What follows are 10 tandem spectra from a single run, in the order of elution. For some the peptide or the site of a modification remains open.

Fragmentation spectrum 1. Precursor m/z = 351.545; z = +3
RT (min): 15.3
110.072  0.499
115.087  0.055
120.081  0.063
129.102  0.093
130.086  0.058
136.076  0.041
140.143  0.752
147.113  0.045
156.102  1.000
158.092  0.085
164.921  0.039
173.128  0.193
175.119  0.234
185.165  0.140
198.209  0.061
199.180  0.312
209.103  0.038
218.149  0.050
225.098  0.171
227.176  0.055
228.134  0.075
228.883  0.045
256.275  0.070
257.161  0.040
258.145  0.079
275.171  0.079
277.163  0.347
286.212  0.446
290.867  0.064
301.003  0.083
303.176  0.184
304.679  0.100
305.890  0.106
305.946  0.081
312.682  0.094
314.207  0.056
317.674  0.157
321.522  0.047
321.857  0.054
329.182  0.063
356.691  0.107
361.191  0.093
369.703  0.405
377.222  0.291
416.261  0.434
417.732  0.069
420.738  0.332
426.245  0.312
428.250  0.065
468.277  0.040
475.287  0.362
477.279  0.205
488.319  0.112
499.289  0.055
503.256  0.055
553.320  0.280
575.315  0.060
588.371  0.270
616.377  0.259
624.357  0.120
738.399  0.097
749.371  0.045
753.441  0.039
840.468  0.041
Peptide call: VLSHQLK[Lactyl]R (prob. 85%); or something unlisted (prob. 15%)
Chemical formula: C46H81N15O13
Theoretical neutral mass: 1051.6138 Da
Bond coverage: 6 of 7
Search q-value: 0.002
Residues the ladder does not order: L6-K7
Labelled peaks: 110.072: immonium H, 158.092: y1-NH3+, 175.119: y1+, 185.165: a2+, 377.222: y5++, 420.738: y6++, 468.277: y7-H2O++, 477.279: y7++, 488.319: y3+, 616.377: y4+, 753.441: y5+, 840.468: y6+

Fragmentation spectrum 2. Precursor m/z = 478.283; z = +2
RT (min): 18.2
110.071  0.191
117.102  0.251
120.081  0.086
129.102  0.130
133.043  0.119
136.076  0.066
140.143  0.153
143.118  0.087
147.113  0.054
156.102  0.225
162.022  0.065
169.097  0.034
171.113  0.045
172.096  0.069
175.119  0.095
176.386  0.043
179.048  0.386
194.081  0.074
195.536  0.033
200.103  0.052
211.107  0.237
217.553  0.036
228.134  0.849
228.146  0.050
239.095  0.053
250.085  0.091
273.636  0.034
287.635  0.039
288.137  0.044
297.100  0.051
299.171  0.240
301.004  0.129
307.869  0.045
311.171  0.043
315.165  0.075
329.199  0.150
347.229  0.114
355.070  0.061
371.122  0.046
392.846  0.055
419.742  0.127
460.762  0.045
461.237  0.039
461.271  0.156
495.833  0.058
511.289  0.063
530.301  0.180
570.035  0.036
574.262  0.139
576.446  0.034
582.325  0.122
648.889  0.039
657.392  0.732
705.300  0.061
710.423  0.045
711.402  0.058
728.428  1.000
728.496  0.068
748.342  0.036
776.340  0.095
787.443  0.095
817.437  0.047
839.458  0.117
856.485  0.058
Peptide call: VQAPVNK[Lactyl]K (prob. 90%)
Chemical formula: C42H74N12O13
Theoretical neutral mass: 954.5498 Da
Bond coverage: 6 of 7
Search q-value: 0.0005
Residues the ladder does not order: P4-V5
Labelled peaks: 129.102: y1-H2O+, 147.113: y1+, 169.097: internal-AP, 200.103: internal-QA, 211.107: b2-NH3+, 228.134: b2+, 299.171: b3+, 311.171: internal-PVN, 315.165: internal-NK[Lactyl], 329.199: y5++, 347.229: y2+, 461.271: y3+, 511.289: internal-PVNK[Lactyl], 657.392: y5+, 711.402: y6-NH3+, 728.428: y6+, 839.458: y7-NH3+, 856.485: y7+

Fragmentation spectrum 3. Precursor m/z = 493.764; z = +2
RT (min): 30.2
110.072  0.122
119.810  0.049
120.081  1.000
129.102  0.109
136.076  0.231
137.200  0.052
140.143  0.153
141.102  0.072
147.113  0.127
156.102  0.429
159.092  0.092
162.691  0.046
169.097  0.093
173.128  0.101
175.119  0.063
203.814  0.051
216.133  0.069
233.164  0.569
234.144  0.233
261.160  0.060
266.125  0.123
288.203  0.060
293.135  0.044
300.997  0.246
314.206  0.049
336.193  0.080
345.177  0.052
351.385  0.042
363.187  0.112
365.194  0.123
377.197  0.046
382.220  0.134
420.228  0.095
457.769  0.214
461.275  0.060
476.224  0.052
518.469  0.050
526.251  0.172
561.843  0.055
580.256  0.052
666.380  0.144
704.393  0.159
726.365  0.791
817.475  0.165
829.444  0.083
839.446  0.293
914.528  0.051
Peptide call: FLK[Lactyl]YESK (prob. 90%)
Chemical formula: C47H71N9O14
Theoretical neutral mass: 985.5120 Da
Bond coverage: 6 of 6
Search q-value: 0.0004
Residues the ladder does not order: none
Labelled peaks: 120.081: immonium F, 129.102: y1-H2O+, 136.076: immonium Y, 147.113: y1+, 216.133: y2-H2O+, 233.164: a2+, 234.144: y2+, 261.160: b2+, 314.206: internal-LK[Lactyl], 345.177: y3-H2O+, 363.187: y3+, 377.197: b5++, 420.228: y6++, 461.275: b3+, 526.251: y4+, 580.256: internal-K[Lactyl]YES, 726.365: y5+, 839.446: y6+

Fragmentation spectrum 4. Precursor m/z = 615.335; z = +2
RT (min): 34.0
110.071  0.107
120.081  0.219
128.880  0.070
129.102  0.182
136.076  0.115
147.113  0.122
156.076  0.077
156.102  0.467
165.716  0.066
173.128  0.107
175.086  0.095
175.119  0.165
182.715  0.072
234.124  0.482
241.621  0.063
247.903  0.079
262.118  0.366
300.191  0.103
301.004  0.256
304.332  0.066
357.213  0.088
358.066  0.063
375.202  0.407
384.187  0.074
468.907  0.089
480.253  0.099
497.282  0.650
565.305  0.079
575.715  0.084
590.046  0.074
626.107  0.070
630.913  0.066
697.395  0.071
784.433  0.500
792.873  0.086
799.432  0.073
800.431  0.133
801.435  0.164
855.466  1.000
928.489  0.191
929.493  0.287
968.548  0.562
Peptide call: NFLASK[Lactyl]PPQR (prob. 90%)
Chemical formula: C55H88N16O16
Theoretical neutral mass: 1228.6564 Da
Bond coverage: 6 of 9
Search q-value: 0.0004
Residues the ladder does not order: N1-F2, P7-Q9
Labelled peaks: 120.081: immonium F, 175.119: y1+, 234.124: a2+, 262.118: b2+, 375.202: b3+, 480.253: y4-NH3+, 497.282: y4+, 697.395: y5+, 784.433: y6+, 855.466: y7+, 968.548: y8+

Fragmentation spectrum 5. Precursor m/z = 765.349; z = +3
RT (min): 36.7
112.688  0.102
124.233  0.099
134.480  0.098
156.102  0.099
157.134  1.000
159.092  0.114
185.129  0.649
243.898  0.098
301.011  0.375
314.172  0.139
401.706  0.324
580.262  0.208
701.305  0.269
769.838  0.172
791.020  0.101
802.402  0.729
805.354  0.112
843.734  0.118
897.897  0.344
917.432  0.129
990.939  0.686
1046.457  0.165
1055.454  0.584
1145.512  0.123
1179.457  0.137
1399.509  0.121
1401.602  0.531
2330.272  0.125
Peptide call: ALEWNAAHPEEEDPK[Lactyl]DSQR (prob. 50%); or something unlisted (prob. 50%)
Labelled peaks: 157.134: a2+, 159.092: immonium W, 185.129: b2+, 314.172: b3+, 401.706: y6++, 701.305: y11++, 769.838: y12++, 802.402: y6+, 805.354: y13++, 897.897: y15++, 917.432: y7+, 990.939: y16++, 1046.457: y8+, 1055.454: y17++, 1401.602: y11+

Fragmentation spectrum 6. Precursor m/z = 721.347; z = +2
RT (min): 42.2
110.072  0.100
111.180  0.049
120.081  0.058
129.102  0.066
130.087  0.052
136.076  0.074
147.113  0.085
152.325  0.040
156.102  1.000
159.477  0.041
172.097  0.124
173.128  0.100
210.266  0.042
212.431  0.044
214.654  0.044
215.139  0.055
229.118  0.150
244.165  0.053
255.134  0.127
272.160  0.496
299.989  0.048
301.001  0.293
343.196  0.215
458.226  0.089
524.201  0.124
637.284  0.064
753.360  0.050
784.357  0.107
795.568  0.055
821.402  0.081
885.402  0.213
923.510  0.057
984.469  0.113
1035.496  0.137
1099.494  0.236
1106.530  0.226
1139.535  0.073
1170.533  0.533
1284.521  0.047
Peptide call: AK[Lactyl]ADVTFIM[Oxidation]DDK (prob. 90%)
Chemical formula: C62H100N14O23S
Theoretical neutral mass: 1440.6806 Da
Bond coverage: 8 of 11
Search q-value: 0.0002
Residues the ladder does not order: A1-K2, M9-D11
Labelled peaks: 120.081: immonium F, 129.102: y1-H2O+, 130.087: y1-NH3+, 147.113: y1+, 244.165: a2+, 255.134: b2-NH3+, 272.160: b2+, 343.196: b3+, 458.226: b4+, 524.201: y4+, 637.284: y5+, 784.357: y6+, 821.402: y7-CH4SO+, 885.402: y7+, 984.469: y8+, 1035.496: y9-CH4SO+, 1099.494: y9+, 1106.530: y10-CH4SO+, 1170.533: y10+

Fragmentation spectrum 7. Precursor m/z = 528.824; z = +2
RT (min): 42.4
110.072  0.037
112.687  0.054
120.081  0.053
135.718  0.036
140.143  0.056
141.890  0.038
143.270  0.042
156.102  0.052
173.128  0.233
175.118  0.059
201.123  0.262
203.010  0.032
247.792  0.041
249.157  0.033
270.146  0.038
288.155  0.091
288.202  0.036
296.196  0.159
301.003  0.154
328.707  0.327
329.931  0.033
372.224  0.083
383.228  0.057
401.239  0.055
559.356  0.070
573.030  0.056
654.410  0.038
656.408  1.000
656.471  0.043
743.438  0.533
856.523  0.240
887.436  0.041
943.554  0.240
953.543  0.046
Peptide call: LSLSPAK[Lactyl]LR (prob. 90%)
Chemical formula: C47H85N13O14
Theoretical neutral mass: 1055.6339 Da
Bond coverage: 7 of 8
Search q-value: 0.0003
Residues the ladder does not order: A6-K7
Labelled peaks: 173.128: a2+, 175.118: y1+, 201.123: b2+, 270.146: internal-SLS-H2O, 288.155: internal-SLS, 288.202: y2+, 296.196: b3-H2O+, 328.707: y5++, 372.224: y6++, 383.228: b4-H2O+, 401.239: b4+, 559.356: y4+, 656.408: y5+, 743.438: y6+, 856.523: y7+, 943.554: y8+

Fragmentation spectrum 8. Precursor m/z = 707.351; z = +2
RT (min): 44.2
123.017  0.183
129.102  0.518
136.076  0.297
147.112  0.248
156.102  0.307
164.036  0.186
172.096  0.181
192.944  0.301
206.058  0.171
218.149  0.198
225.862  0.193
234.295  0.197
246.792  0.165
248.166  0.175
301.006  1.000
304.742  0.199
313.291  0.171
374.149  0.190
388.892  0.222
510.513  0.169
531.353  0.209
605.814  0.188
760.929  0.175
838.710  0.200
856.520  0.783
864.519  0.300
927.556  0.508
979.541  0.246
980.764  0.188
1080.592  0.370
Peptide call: DAM[Oxidation]TDYAVK[Lactyl]LAK (prob. 85%); or something unlisted (prob. 15%)
Chemical formula: C61H100N14O22S
Theoretical neutral mass: 1412.6857 Da
Bond coverage: 6 of 11
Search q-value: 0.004
Residues the ladder does not order: D1-M3, Y6-V8, K9-L10
Labelled peaks: 129.102: y1-H2O+, 136.076: immonium Y, 147.112: y1+, 218.149: y2+, 531.353: y4+, 864.519: y7+, 979.541: y8+, 1080.592: y9+

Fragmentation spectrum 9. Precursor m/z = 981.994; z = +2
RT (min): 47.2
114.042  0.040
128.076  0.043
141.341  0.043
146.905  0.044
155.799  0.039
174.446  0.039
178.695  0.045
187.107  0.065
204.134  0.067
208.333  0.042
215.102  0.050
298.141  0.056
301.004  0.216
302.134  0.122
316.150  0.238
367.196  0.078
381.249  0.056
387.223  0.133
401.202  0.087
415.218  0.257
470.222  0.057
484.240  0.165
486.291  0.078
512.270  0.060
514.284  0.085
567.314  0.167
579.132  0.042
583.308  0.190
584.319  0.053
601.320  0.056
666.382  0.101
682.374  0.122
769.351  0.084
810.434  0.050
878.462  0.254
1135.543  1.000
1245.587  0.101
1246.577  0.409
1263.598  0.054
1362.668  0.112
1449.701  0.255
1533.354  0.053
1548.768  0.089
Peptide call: no reliable match

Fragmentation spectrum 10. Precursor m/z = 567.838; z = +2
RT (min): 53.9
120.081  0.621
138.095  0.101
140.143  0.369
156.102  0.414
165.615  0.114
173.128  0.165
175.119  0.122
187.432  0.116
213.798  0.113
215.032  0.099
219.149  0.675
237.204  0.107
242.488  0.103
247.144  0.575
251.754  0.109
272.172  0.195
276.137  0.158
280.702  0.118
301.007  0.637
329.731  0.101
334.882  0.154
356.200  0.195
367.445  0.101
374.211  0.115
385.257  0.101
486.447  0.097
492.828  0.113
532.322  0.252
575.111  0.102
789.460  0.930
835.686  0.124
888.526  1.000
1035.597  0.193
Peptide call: VFVGK[Lactyl]FIPR (prob. 90%)
Chemical formula: C56H87N13O12
Theoretical neutral mass: 1133.6597 Da
Bond coverage: 7 of 8
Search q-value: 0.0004
Residues the ladder does not order: G4-K5
Labelled peaks: 120.081: immonium F, 175.119: y1+, 219.149: a2+, 247.144: b2+, 272.172: y2+, 385.257: y3+, 532.322: y4+, 789.460: y6+, 888.526: y7+, 1035.597: y8+

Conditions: The sample was obtained from Frankliniella sp. BIOUG14947-G11. Survey of lysine lactylation across the proteome of the western flower thrips, a vector of plant viruses. Whole thrips proteins were digested and lactylated peptides were enriched with an anti-lactyllysine antibody; there are no experimental groups. Digestion of the proteins employed trypsin. Run on Q Exactive HF, fragmented with HCD.